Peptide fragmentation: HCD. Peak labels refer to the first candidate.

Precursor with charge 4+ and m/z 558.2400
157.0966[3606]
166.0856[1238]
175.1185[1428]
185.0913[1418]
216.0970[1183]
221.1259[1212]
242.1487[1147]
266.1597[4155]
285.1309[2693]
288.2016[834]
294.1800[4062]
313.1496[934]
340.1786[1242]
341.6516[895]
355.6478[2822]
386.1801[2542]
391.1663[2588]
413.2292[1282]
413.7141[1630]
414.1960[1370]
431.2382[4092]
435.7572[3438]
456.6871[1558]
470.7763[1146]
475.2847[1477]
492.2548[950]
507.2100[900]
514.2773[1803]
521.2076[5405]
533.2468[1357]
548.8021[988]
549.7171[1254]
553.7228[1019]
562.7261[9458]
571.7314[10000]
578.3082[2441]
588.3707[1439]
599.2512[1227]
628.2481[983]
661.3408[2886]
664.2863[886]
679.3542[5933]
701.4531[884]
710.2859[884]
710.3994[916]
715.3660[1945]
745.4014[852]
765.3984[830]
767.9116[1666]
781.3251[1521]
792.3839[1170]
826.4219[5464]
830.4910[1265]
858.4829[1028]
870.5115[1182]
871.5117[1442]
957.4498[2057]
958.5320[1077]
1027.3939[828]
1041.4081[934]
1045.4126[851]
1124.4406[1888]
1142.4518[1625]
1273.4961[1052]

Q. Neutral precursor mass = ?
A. 2228.931 Da [(m/z − 1.00728) × 4].

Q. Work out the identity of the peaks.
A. 157.0966 a2 | 166.0856 y1 | 185.0913 b2 | 216.0970 internal SQ | 266.1597 internal HK | 285.1309 internal FH | 294.1800 y2 | 313.1496 b3 | 340.1786 y5^2+ | 355.6478 b6^2+ | 386.1801 internal TFH | 391.1663 b7^2+ | 413.2292 y3-18 | 413.7141 y6^2+ | 431.2382 y3 | 456.6871 b8^2+ | 514.2773 internal TFHK | 521.2076 b9^2+ | 533.2468 internal FTFH | 562.7261 b10-18^2+ | 571.7314 b10^2+ | 578.3082 y4 | 628.2481 b11-18^2+ | 661.3408 y5-18 | 679.3542 y5 | 710.2859 b6 | 781.3251 b7 | 826.4219 y6 | 1041.4081 b9 | 1124.4406 b10-18 | 1142.4518 b10 | 1273.4961 b11

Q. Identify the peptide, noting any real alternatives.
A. PSQMEHAMETMMFTFHKF
Estimated confidence: very likely, 90%

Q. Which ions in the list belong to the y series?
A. y1, y2, y3, y4, y5 and y6.

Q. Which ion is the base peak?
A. That's b10^2+ at m/z 571.7314, in other words the first 10 residues (PSQMEHAMET), charge 2+.

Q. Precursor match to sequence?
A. Referenced to the computed m/z of 558.2452, the error is -9.3 ppm.